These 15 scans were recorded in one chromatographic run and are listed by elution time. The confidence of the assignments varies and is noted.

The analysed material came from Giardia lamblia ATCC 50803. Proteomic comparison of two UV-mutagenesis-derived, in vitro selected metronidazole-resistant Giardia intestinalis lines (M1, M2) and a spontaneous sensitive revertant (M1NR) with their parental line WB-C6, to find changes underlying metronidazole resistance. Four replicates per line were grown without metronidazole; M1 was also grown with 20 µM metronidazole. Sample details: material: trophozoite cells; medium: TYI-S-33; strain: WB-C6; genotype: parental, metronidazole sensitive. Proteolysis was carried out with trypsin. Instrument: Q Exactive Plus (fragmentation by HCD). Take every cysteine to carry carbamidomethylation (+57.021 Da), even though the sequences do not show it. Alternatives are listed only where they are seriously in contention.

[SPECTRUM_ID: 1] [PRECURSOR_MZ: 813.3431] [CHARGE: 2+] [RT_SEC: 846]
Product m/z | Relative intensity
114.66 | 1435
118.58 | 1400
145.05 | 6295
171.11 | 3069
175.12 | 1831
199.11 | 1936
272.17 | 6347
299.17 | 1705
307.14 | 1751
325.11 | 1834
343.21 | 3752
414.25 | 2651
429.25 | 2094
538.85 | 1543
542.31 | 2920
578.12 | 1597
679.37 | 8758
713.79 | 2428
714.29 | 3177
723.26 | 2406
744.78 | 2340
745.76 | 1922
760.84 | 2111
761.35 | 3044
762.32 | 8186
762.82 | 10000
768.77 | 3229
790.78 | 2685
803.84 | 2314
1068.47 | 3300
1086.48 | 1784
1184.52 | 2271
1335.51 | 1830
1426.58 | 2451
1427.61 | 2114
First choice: TPGADDCNDHQAAPR at M+1 (almost certain)
Chemical formula: C63H97N23O26S
Calculated mass: 1623.6696 Da
Fragment assignments:
171.11  a2
175.12  y1
199.11  b2
272.17  y2
343.21  y3
414.25  y4
542.31  y5
679.37  y6
713.79  y13^2+
714.29  y13^2+ isotope
762.32  y14^2+
762.82  y14^2+ isotope
803.84  precursor-18^2+
1068.47  y9
1335.51  b13-18
1426.58  y13

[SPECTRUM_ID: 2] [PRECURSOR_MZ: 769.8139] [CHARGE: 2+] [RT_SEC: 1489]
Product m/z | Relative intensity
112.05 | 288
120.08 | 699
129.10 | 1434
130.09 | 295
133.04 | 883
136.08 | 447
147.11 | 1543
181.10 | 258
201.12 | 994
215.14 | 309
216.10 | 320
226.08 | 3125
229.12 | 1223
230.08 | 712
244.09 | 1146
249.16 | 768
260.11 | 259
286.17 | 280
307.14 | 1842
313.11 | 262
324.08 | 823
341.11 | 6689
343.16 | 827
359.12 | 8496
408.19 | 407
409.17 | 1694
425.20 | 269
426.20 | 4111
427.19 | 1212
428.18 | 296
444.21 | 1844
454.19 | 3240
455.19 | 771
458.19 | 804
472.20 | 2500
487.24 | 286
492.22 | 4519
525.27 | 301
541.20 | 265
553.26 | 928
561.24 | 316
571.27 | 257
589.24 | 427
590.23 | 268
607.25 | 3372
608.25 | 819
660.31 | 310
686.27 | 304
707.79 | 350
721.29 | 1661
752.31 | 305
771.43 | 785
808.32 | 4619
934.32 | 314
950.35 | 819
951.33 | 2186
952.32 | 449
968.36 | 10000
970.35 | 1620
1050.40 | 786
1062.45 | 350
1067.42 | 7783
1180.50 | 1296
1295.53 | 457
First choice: ENDIVCSNN[Deamidated]GQCK (almost certain)
Chemical formula: C58H95N19O26S2
Calculated mass: 1537.6137 Da
Error: -0.3 ppm
Species: Giardia intestinalis
Fragment assignments:
129.10  y1-18
130.09  y1-17
133.04  imm(C(cam))
147.11  y1
201.12  internal DI-28
216.10  a2
226.08  b2-18
229.12  internal DI
230.08  internal ND
244.09  b2
260.11  internal VC
307.14  y2
341.11  b3-18
343.16  internal NDI
359.12  b3
444.21  a4
454.19  b4-18
472.20  b4
492.22  y4
553.26  b5-18
571.27  b5
590.23  y5-17
607.25  y5
721.29  y6
808.32  y7
950.35  y8-18
951.33  y8-17
968.36  y8
1050.40  y9-17
1067.42  y9
1180.50  y10
1295.53  y11

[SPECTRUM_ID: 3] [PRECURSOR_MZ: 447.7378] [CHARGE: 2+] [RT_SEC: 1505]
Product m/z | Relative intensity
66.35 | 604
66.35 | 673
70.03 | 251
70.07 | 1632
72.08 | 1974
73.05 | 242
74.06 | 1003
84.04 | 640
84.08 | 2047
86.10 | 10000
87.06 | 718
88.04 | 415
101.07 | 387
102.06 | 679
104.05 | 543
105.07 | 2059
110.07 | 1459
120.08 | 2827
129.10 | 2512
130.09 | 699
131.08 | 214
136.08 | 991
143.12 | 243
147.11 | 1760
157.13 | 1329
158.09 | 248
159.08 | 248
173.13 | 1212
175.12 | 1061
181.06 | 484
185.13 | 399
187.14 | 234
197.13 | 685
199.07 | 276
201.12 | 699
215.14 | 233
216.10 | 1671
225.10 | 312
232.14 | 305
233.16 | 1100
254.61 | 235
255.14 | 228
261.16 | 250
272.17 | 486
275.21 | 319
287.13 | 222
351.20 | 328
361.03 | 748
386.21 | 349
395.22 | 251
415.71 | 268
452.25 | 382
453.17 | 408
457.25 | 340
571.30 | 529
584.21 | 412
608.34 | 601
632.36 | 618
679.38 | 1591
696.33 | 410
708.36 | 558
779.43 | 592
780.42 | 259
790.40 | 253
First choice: SQAGVTGFK (almost certain)
Chemical formula: C39H63N11O13
Calculated mass: 893.4607 Da
Error: +0.4 ppm
Species: Giardia intestinalis
Fragment assignments:
72.08  imm(V)
74.06  imm(T)
84.04  imm(Q-17)
84.08  imm(K-17)
101.07  imm(Q)
120.08  imm(F)
129.10  y1-18
130.09  y1-17
147.11  y1
199.07  b2-17
216.10  b2
287.13  b3
351.20  y3
395.22  y8-18^2+
452.25  y4
608.34  y6
679.38  y7
790.40  y8-17

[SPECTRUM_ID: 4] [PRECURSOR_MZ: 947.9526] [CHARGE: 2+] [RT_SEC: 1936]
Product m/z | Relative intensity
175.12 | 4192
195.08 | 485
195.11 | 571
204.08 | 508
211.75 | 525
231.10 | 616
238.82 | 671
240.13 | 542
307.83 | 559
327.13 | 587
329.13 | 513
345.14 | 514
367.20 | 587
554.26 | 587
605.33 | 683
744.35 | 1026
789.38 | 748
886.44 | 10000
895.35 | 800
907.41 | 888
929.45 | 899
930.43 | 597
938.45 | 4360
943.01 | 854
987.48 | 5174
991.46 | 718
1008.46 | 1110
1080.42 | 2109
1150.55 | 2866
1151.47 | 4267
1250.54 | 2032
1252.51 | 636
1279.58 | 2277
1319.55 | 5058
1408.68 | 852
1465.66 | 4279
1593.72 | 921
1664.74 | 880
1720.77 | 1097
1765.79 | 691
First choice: KTAQGEEYTPSGGNIADR at M+1 (almost certain)
Chemical formula: C78H124N24O31
Calculated mass: 1892.8864 Da
Species: Giardia intestinalis
Fragment assignments:
175.12  y1
744.35  b7
789.38  y8
886.44  y9
907.41  b8
938.45  precursor-18^2+
987.48  y10
1008.46  b9
1150.55  y11
1279.58  y12
1465.66  y14
1593.72  y15
1664.74  y16
1765.79  y17

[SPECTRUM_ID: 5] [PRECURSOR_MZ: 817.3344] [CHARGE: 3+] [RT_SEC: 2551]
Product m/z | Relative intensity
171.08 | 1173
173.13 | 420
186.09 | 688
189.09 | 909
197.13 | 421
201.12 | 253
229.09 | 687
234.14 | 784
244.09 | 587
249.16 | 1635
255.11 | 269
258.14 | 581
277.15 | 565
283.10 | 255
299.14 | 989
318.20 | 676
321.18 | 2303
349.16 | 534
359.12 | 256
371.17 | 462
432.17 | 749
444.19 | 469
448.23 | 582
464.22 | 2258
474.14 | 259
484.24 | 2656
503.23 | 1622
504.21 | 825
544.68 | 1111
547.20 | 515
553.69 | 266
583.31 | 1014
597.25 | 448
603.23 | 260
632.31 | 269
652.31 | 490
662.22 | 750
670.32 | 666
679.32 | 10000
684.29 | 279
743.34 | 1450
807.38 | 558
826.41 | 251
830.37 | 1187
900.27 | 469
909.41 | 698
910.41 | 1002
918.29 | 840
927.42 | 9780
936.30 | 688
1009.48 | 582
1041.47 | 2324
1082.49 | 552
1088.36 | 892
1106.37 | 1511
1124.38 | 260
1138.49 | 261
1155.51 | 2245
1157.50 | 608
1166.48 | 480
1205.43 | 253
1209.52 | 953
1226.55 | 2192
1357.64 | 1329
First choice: STQDDDCGGSTVANNPSCVYSSK at M+1 (almost certain)
Chemical formula: C95H149N29O43S2
Calculated mass: 2447.9805 Da
Species: Giardia intestinalis
Fragment assignments:
171.08  b2-18
173.13  internal TV-28
186.09  internal AN
189.09  b2
201.12  internal TV
229.09  internal NN
234.14  y2
244.09  internal QD
299.14  b3-18
321.18  y3
359.12  internal QDD
432.17  b4
444.19  internal PSCV
464.22  y8^2+
474.14  internal QDDD
484.24  y4
547.20  b5
583.31  y5
662.22  b6
743.34  y6
830.37  y7
909.41  y8-18
910.41  y8-18 isotope
918.29  b9-18
927.42  y8
936.30  b9
1041.47  y9
1106.37  b11-18
1124.38  b11
1138.49  y10-17
1155.51  y10
1205.43  b12-18
1209.52  y11-17
1226.55  y11

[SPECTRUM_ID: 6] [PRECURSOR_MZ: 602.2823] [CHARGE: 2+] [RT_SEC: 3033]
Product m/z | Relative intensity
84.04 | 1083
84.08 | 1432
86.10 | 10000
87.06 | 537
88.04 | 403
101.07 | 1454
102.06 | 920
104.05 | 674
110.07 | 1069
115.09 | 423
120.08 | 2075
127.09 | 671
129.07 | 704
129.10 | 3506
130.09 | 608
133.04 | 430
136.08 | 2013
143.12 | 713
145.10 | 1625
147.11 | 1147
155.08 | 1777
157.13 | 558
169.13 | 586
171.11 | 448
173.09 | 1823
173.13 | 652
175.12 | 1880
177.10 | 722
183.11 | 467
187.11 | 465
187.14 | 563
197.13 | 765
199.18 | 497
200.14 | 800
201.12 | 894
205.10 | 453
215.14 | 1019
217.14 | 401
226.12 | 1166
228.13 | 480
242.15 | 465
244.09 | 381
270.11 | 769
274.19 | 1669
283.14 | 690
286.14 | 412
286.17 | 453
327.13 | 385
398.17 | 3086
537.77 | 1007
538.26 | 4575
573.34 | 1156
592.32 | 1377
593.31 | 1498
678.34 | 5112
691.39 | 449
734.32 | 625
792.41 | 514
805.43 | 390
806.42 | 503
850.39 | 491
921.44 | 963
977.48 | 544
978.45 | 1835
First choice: GAPGAGDPGAFMR (almost certain)
Chemical formula: C51H78N16O16S
Calculated mass: 1202.5502 Da
Error: -0.2 ppm
Species: Giardia intestinalis
Fragment assignments:
88.04  imm(D)
101.07  a2
104.05  imm(M)
120.08  imm(F)
129.07  b2
175.12  y1
226.12  b3
244.09  internal AGD
270.11  internal GDP
283.14  b4
327.13  internal GDPG
398.17  internal PGAGD
538.26  y11^2+
678.34  y6
850.39  y8
921.44  y9
978.45  y10

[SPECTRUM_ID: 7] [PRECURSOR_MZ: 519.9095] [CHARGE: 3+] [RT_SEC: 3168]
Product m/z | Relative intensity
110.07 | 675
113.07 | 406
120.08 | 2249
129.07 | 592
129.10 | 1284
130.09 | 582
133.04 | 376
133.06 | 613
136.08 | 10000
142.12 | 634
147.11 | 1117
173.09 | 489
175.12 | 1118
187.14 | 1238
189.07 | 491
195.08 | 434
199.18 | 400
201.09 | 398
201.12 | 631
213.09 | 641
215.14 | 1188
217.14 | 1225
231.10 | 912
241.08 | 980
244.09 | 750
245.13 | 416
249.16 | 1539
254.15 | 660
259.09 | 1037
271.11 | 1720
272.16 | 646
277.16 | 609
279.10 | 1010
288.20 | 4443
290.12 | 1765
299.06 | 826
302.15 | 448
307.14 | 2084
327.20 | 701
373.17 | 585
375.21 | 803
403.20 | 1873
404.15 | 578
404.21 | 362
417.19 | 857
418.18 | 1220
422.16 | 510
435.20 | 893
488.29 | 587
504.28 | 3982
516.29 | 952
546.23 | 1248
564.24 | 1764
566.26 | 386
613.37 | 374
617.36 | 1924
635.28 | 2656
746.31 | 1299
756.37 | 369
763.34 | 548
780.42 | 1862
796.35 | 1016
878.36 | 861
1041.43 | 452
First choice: ITGMLYDQAEQCK at M+1 (almost certain)
Chemical formula: C65H105N17O23S2
Calculated mass: 1555.7011 Da
Fragment assignments:
129.10  y1-18
130.09  y1-17
133.04  imm(C(cam))
136.08  imm(Y)
147.11  y1
173.09  internal AE-28
187.14  a2
189.07  internal GM
201.09  internal AE
215.14  b2
217.14  internal ML-28
244.09  internal DQ
245.13  internal ML
249.16  internal LY-28
254.15  b3-18
272.16  b3
277.16  internal LY
279.10  internal YD
290.12  y2-17
302.15  internal GML
307.14  y2
373.17  y6-18^2+
417.19  y3-18
418.18  y3-17
435.20  y3
488.29  a5
516.29  b5
546.23  y4-18
564.24  y4
635.28  y5
746.31  y6-17
763.34  y6
878.36  y7
1041.43  y8

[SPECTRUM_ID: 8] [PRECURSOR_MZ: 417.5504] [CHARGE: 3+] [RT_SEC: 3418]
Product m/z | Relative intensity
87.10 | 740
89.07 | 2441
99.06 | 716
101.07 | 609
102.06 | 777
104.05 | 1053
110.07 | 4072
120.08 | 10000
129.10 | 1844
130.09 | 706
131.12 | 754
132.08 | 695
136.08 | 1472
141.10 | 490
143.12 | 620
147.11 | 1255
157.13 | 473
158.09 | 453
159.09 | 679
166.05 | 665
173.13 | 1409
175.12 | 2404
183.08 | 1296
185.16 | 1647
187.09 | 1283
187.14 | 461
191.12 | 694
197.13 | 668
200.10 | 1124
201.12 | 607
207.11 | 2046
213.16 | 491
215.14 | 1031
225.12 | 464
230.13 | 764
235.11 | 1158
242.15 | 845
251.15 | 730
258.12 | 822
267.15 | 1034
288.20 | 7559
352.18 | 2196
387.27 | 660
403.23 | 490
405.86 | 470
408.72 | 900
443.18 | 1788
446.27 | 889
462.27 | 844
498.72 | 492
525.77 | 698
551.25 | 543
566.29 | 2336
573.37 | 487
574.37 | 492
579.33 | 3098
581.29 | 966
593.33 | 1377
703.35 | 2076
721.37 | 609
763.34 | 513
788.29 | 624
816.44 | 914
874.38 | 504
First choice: AQSFLHYDLR at M+1 (almost certain)
Chemical formula: C57H84N16O16
Calculated mass: 1248.6251 Da
Species: Giardia intestinalis
Fragment assignments:
101.07  imm(Q)
110.07  imm(H)
120.08  imm(F)
136.08  imm(Y)
158.09  y1-17
175.12  y1
183.08  b2-17
200.10  b2
207.11  internal SF-28
235.11  internal SF
251.15  internal LH
288.20  y2
352.18  y5^2+
403.23  y3
408.72  y6^2+
525.77  y8^2+
566.29  y4
581.29  y9-17^2+
703.35  y5
816.44  y6

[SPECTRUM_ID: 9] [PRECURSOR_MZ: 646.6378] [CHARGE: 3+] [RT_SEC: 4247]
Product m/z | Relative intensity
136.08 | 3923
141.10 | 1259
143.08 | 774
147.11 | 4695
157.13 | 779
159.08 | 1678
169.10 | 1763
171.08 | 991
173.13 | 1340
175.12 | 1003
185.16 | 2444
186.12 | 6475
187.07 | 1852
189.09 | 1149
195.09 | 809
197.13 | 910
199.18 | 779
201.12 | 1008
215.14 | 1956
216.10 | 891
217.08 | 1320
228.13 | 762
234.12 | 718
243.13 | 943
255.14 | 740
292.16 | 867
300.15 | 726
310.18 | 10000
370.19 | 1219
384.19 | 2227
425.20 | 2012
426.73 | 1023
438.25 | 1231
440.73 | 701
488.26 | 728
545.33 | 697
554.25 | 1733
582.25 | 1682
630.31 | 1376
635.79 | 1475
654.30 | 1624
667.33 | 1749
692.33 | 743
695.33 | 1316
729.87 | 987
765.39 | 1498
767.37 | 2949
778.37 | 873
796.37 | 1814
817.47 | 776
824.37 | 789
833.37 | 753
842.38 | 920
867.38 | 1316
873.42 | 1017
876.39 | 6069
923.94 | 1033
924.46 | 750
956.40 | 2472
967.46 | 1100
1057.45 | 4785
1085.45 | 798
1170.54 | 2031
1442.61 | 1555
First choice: GKSELDHLTCELEDYK at M+1 (almost certain)
Chemical formula: C82H129N21O31S
Calculated mass: 1935.8884 Da
Species: Giardia intestinalis
Fragment assignments:
136.08  imm(Y)
147.11  y1
169.10  b2-17
186.12  b2
189.09  internal SE-28
197.13  internal LT-18
215.14  internal LT
217.08  internal SE
243.13  internal EL
255.14  b3-18
292.16  y2-18
310.18  y2
384.19  b7^2+
425.20  y3
440.73  b8^2+
554.25  y4
630.31  b6
635.79  b11^2+
654.30  y10^2+
667.33  y5
692.33  b12^2+
767.37  b7
796.37  y6
867.38  y14-18^2+
876.39  y14^2+
956.40  y7
1057.45  y8
1170.54  y9

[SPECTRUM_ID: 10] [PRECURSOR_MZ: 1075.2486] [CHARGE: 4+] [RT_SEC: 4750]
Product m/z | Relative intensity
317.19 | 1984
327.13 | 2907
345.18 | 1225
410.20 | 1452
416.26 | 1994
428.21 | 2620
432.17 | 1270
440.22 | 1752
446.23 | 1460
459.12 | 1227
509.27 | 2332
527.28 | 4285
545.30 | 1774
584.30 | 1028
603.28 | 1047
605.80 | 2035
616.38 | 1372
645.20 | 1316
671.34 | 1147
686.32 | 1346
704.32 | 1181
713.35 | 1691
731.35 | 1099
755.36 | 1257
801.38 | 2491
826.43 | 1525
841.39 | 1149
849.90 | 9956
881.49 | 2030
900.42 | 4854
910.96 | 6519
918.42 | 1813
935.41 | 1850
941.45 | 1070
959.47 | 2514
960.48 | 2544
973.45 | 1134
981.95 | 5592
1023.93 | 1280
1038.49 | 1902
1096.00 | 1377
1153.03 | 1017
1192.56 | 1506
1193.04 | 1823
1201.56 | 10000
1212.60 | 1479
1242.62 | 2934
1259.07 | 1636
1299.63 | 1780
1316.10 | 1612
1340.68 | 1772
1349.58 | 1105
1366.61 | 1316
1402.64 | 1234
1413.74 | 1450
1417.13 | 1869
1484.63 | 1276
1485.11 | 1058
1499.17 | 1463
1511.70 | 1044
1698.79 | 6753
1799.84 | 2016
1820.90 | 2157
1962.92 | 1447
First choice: TTAATVGELDPTAAYTTNDPNDIYTPCTQSEDHQSIVAAR at M+3 (almost certain)
Chemical formula: C180H280N50O70S
Calculated mass: 4293.9608 Da
Species: Giardia intestinalis
Fragment assignments:
317.19  y3
327.13  internal NDP
345.18  b4
416.26  y4
428.21  b5-18
432.17  internal TTND
440.22  internal PNDI
446.23  b5
527.28  b6-18
545.30  b6
584.30  b7-18
603.28  internal PNDIY
616.38  y6
704.32  internal PNDIYT
713.35  b8-18
731.35  b8
801.38  y14^2+
826.43  b9-18
841.39  y15-17^2+
849.90  y15^2+
881.49  y8
900.42  y16^2+
941.45  b10-18
959.47  b10
973.45  y17-17^2+
981.95  y17^2+
1038.49  y18^2+
1096.00  y19^2+
1153.03  y20^2+
1192.56  y21-18^2+
1193.04  y21-17^2+
1201.56  y21^2+
1212.60  y11
1259.07  y22^2+
1299.63  b14
1316.10  y23^2+
1366.61  y24^2+
1417.13  y25^2+
1698.79  y15
1799.84  y16
1962.92  y17

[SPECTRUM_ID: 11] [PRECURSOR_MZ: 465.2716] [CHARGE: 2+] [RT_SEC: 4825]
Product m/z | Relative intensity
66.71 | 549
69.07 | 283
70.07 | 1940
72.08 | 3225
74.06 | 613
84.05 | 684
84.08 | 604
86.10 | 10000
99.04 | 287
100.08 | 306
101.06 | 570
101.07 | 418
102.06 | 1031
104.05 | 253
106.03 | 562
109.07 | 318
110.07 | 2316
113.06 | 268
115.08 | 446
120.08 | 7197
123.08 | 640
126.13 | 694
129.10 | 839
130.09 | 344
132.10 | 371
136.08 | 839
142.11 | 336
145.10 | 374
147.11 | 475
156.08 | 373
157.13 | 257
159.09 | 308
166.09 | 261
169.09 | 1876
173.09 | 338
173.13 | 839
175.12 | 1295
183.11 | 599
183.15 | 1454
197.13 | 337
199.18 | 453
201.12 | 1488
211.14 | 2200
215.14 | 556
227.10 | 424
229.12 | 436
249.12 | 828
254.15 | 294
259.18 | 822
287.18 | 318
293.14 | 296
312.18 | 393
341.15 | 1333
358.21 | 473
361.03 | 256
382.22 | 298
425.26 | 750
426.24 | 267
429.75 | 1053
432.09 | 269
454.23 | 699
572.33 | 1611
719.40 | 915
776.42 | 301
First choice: unknown

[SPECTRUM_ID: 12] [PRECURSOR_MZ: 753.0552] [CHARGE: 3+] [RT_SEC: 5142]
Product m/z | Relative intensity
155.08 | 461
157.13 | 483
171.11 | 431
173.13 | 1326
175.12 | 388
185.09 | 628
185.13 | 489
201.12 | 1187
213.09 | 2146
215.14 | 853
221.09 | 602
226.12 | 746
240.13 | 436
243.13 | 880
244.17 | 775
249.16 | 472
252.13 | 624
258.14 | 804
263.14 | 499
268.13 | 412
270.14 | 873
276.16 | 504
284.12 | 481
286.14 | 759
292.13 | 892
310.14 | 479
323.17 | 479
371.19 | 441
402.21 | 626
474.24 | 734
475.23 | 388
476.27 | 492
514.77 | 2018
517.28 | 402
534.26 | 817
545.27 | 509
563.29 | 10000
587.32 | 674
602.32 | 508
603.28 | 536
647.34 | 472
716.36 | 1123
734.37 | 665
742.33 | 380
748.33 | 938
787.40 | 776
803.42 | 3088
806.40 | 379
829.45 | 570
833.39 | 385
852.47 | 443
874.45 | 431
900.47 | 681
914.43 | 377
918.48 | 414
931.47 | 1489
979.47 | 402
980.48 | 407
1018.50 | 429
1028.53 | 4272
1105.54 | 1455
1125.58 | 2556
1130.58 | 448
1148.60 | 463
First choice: YGALELSIAPDPPGAPTESLEK at M+2 (almost certain)
Chemical formula: C101H159N23O35
Calculated mass: 2254.1369 Da
Species: Giardia intestinalis
Fragment assignments:
155.08  internal PG
157.13  internal AL-28
173.13  internal LS-28
185.09  internal PD-28
185.13  internal AL
201.12  internal LS
213.09  internal PD
215.14  internal LE-28
221.09  b2
226.12  internal PGA
243.13  internal LE
252.13  internal PPG
258.14  y2-18
270.14  internal APT
276.16  y2
284.12  internal APD
292.13  b3
310.14  internal PDP
323.17  internal PPGA
371.19  internal GALE
402.21  y7^2+
476.27  y4
514.77  y10^2+
534.26  b5
563.29  y11^2+
647.34  b6
716.36  b7-18
734.37  b7
803.42  y7
829.45  b8-18
874.45  y8
900.47  b9-18
931.47  y9
1028.53  y10
1125.58  y11
1130.58  b11

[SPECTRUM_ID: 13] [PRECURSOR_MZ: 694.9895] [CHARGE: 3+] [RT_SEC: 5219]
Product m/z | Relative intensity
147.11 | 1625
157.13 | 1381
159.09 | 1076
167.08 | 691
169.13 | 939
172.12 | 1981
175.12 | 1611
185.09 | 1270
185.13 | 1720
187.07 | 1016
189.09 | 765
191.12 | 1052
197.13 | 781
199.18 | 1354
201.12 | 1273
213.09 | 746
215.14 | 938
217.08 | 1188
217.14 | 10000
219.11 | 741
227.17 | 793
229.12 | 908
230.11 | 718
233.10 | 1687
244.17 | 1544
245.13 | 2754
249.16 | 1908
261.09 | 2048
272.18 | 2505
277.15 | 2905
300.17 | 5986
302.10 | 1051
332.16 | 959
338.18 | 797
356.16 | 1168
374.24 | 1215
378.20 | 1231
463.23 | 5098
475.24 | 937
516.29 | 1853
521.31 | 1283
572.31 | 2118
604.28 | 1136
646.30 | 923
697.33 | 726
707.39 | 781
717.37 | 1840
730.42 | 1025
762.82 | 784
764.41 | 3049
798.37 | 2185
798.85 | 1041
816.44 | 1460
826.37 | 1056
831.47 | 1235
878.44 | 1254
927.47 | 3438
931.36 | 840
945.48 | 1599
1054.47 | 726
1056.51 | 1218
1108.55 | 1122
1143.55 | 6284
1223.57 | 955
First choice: EMLLADDADYEVLEHYR at M+1 (almost certain)
Chemical formula: C91H136N22O32S
Calculated mass: 2080.9412 Da
Species: Giardia intestinalis
Fragment assignments:
175.12  y1
233.10  a2
261.09  b2
338.18  y2
356.16  b3-18
475.24  y3
604.28  y4
717.37  y5
816.44  y6
927.47  y7-18
945.48  y7
1108.55  y8
1223.57  y9

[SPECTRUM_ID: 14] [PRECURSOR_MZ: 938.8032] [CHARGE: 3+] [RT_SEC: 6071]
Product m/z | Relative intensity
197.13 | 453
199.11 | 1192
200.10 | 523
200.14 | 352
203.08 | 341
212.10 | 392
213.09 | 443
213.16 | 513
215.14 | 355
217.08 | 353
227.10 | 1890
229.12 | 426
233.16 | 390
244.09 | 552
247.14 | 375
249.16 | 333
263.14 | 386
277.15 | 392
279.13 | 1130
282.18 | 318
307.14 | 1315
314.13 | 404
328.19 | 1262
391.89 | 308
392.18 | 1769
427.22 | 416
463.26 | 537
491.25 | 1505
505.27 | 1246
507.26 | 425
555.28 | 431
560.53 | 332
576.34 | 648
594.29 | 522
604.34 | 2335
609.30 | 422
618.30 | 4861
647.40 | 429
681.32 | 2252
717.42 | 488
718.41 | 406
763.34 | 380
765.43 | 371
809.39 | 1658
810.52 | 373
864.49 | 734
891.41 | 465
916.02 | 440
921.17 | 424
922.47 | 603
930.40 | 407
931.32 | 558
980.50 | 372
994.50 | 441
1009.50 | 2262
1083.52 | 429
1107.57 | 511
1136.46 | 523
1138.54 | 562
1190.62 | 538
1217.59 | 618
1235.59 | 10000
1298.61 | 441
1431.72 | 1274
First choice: VLDYILFDQTSSPVPESLQSSSLCK at M+1 (almost certain)
Chemical formula: C124H197N29O43S
Calculated mass: 2812.3841 Da
Species: Giardia intestinalis
Fragment assignments:
197.13  internal PV
199.11  internal PE-28
213.16  b2
217.08  internal ES
227.10  internal PE
229.12  internal LD
244.09  internal DQ
249.16  internal YI-28
277.15  internal YI
307.14  y2
314.13  internal PES
328.19  b3
392.18  internal LDY
427.22  internal PESL
463.26  a4
491.25  b4
505.27  internal LDYI
507.26  y4
555.28  internal PESLQ
576.34  a5
594.29  y5
604.34  b5
609.30  y11-18^2+
618.30  y11^2+
681.32  y6
717.42  b6
809.39  y7
864.49  b7
922.47  y8
1009.50  y9
1107.57  b9
1138.54  y10
1190.62  b10-18
1217.59  y11-18
1235.59  y11
1431.72  y13

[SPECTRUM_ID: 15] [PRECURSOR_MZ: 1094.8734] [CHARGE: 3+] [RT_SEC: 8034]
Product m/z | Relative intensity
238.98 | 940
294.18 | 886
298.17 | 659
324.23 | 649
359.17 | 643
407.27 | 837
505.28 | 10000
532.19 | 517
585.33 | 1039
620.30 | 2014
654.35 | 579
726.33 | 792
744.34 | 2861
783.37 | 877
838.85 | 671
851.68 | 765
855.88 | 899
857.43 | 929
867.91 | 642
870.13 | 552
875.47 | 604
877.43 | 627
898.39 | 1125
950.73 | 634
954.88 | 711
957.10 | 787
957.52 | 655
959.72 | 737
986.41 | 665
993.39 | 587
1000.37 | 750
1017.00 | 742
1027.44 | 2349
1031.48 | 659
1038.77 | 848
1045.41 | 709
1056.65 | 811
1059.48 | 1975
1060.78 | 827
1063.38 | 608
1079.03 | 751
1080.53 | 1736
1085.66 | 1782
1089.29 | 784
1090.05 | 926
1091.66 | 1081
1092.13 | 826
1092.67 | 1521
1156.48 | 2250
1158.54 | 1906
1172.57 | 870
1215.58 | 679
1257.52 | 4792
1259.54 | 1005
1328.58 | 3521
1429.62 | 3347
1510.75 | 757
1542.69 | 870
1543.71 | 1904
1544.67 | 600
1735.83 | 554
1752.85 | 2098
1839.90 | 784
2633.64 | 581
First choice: IEGSEEVISDLVGLSPILTATEEDYDPNFK at M+2 (almost certain)
Chemical formula: C145H226N32O54
Calculated mass: 3279.5922 Da
Species: Giardia intestinalis
Fragment assignments:
294.18  y2
298.17  internal LSP
324.23  internal PIL
359.17  internal PNF
505.28  y4
620.30  y5
726.33  b7-18
744.34  b7
783.37  y6
857.43  b8
867.91  y15-18^2+
898.39  y7
1027.44  y8
1031.48  a10
1059.48  b10
1156.48  y9
1172.57  b11
1257.52  y10
1328.58  y11
1429.62  y12
1510.75  b15-18
1542.69  y13
1735.83  y15-17
1752.85  y15